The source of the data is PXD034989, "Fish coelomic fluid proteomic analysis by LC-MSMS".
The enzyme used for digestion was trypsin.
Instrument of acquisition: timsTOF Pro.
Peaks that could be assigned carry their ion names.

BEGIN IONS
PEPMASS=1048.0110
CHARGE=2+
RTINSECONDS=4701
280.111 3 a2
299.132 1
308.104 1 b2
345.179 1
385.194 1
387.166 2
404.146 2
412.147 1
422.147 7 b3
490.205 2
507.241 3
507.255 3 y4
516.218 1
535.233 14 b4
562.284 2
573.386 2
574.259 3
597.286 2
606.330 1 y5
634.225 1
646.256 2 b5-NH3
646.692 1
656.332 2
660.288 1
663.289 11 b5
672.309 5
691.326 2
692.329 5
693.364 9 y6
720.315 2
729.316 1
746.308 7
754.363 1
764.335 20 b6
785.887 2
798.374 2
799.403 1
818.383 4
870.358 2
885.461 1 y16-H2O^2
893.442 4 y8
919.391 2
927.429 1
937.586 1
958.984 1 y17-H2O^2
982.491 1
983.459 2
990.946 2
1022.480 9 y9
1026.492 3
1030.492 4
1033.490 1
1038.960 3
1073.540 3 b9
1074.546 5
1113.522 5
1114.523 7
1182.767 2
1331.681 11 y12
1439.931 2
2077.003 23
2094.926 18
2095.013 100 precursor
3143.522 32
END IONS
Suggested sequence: C[+57.0215]FNIQTPLVEAESVQTMK
Conf.: very high
PTMs: carbamidomethylation on C1
Backbone bonds with an ion: 10 of 17